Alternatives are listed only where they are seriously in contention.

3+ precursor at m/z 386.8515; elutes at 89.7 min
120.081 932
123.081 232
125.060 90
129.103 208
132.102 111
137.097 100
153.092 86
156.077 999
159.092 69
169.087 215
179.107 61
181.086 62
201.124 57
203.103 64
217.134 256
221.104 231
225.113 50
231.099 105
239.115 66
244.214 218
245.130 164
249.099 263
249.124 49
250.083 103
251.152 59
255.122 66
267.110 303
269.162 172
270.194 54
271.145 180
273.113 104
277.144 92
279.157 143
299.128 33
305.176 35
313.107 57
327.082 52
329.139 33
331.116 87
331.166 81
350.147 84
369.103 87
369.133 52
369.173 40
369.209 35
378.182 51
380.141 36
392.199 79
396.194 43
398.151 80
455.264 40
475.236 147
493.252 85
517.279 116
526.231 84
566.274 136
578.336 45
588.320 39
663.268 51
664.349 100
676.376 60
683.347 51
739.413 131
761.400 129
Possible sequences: {"MEHPFFTLH": 0.99}
Modified residues: none
Calculated mass: 1157.5328 Da
Mass error: -0.1 ppm
Cleavages seen: 5 of 8
Protein match: Dual specificity mitogen-activated protein kinase kinase 3 (MAP2K3, P46734)
Location: 320-328
Taxon: Homo sapiens
Residues the ladder does not order: M1-H3, F6-T7
Assigned peaks: [(156.077, "y1"), (269.162, "y2"), (517.279, "y4"), (664.349, "y5"), (761.400, "y6"), (398.151, "b3"), (251.152, "y2-H2O"), (380.141, "b3-H2O"), (378.182, "FFT-H2O internal"), (392.199, "PFF internal"), (396.194, "FFT internal"), (120.081, "imm. F")]

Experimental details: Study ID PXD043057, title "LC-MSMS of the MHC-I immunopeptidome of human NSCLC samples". Source species: Homo sapiens. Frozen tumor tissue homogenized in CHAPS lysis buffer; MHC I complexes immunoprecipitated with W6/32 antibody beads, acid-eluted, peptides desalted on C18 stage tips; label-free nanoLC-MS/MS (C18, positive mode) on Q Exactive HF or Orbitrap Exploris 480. Conditions of this sample: material: lung tumor tissue; clinical group: non-small cell lung carcinoma; extract: MHC class I immunoprecipitation (W6/32), eluted peptides. The spectra come from peptides that were not subjected to protease digestion.